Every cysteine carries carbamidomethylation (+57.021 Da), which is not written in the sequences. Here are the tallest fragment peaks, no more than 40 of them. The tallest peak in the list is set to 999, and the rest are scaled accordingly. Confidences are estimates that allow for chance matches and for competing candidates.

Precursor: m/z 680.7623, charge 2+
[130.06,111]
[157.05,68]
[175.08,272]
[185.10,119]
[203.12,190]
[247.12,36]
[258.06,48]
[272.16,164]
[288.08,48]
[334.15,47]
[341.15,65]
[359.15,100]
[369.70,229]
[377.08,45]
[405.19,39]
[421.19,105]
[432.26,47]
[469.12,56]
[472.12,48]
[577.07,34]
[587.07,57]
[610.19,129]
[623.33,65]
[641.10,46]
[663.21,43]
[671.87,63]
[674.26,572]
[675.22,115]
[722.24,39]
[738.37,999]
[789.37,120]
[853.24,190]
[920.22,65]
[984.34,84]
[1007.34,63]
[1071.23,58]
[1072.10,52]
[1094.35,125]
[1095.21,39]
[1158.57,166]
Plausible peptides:
1) TTSSMDPGDM(+15.99)M(+15.99)R | 99%
Formula: C50H85N15O23S3
Explained intensity: 59%
Bonds covered: 7 of 11
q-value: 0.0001
Source protein: MAP/microtubule affinity-regulating kinase 3 (MARK3, P27448)
Location: 666-677
Neutral mass: 1359.510 Da
Order not shown by the fragments: G8-D9, M10-R12
Marked peaks:
[130.06,111] (?)
[157.05,68] (y1-H2O)
[175.08,272] (y1 or a2)
[185.10,119] (b2-H2O)
[203.12,190] (b2)
[247.12,36] (?)
[258.06,48] (?)
[272.16,164] (b3-H2O)
[288.08,48] (?)
[334.15,47] (?)
[341.15,65] (?)
[359.15,100] (b4-H2O)
[369.70,229] (y6(2+))
[377.08,45] (b4)
[405.19,39] (?)
[421.19,105] (?)
[432.26,47] (?)
[469.12,56] (y3)
[472.12,48] (?)
[577.07,34] (?)
[587.07,57] (?)
[610.19,129] (?)
[623.33,65] (b6)
[641.10,46] (y5)
[663.21,43] (?)
[671.87,63] (precursor-H2O(2+))
[674.26,572] (?)
[675.22,115] (?)
[722.24,39] (?)
[738.37,999] (y6)
[789.37,120] (?)
[853.24,190] (y7)
[920.22,65] (?)
[984.34,84] (y8)
[1007.34,63] (?)
[1071.23,58] (y9)
[1072.10,52] (?)
[1094.35,125] (?)
[1095.21,39] (?)
[1158.57,166] (y10)

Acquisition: Species in the dataset: Homo sapiens and Human coronavirus OC43. Recorded for this sample: strain: HEK293; material: cells. Proteolysis was carried out with trypsin. The fragmentation method was HCD, and the measurements were made on Orbitrap Fusion Lumos. Fragments were measured at unit resolution, so match them within 0.5 m/z.